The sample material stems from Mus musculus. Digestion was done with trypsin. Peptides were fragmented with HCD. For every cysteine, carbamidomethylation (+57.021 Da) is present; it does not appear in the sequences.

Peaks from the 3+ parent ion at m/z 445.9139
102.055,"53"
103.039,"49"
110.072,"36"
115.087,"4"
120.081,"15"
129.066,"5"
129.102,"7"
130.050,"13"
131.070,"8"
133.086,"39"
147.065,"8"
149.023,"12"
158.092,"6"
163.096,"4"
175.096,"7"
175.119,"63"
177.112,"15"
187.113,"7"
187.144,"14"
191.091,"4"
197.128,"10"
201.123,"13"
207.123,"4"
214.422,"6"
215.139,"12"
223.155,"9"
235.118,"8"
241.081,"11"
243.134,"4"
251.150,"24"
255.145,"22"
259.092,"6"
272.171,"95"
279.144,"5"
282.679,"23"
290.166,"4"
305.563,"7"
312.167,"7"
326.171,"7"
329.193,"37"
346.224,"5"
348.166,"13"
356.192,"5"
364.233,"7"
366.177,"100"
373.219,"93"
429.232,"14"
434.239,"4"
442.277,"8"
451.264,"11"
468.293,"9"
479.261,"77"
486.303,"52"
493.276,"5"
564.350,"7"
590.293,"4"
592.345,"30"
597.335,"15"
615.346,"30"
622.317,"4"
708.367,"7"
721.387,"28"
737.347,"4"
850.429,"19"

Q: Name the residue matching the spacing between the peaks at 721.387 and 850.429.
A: The spacing of 129.042 matches glutamate (E), whose residue mass is 129.043.

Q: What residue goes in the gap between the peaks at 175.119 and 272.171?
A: gap=97.052; residue=proline (P); residue mass=97.053

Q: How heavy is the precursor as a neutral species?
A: In daltons, 1334.720, from (m/z − 1.00728) × 3.

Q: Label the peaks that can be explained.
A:
y1	175.119
y2	272.171
y3	373.219
y3 2+	187.113
y4	486.303
y5	615.346
b3	366.177
b4	479.261
b5	592.345
b6	721.387
b7	850.429
y1-NH3	158.092
y2-NH3	255.145
y3-NH3	356.192
y4-H2O	468.293
y5-H2O	597.335
b3-H2O	348.166
a2	201.123
a4	451.264
a5	564.350
int(IT-CO)	187.144
int(IT-H2O)	197.128
int(IT)	215.139
int(LH-CO)	223.155
int(EE-H2O)	241.081
int(LE)	243.134
int(LH)	251.150
int(EE)	259.092
int(LHL)	364.233
int(HLLE)	493.276
immonium E	102.055
immonium H	110.072

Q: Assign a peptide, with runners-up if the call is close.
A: DLHLLEEITPR (confident)